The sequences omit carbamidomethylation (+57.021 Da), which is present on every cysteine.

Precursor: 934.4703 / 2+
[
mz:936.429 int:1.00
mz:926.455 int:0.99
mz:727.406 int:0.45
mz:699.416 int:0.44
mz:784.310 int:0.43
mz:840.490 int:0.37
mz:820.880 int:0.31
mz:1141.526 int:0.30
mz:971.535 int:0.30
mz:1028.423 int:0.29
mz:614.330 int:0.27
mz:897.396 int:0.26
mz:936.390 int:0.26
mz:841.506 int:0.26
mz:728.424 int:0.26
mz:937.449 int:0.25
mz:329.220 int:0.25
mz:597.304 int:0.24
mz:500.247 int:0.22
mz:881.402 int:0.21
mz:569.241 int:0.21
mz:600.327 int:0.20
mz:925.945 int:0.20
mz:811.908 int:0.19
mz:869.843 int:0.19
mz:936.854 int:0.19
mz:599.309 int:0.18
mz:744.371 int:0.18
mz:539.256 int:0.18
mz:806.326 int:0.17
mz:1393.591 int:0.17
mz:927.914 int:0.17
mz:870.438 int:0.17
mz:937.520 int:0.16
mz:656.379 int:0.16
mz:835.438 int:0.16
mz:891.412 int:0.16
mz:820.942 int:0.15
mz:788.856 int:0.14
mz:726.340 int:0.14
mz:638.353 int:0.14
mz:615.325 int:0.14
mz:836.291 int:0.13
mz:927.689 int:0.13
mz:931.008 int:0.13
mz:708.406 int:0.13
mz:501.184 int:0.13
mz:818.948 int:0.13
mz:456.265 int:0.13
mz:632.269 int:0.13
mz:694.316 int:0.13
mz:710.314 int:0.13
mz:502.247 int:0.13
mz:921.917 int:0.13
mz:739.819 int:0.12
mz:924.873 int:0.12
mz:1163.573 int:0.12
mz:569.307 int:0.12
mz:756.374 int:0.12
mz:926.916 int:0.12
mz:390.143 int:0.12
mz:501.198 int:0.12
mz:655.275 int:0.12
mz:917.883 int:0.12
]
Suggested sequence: KVTGNNIIMLESYDDR, 99%
Mods: none
Formula: C79H130N22O28S
Precursor error: +6.1 ppm
Bond coverage: 8 of 15
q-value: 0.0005
Interpreted peaks:
655.275	y5+
784.310	y6+ +E
897.396	y7+ +L
1028.423	y8+ +M
1141.526	y9+ +I
820.880	y14++
329.220	b3+ +KVT
614.330	b6+ +GNN
727.406	b7+ +I
840.490	b8+ +I
971.535	b9+ +M
597.304	b6-NH3+
699.416	a7+
925.945	parent-NH3++

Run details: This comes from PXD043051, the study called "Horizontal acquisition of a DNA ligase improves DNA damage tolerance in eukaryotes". Taxon: Adineta vaga. Sample conditions: material: whole animal soluble protein extract. The proteins had been digested by trypsin. Recorded on timsTOF Pro.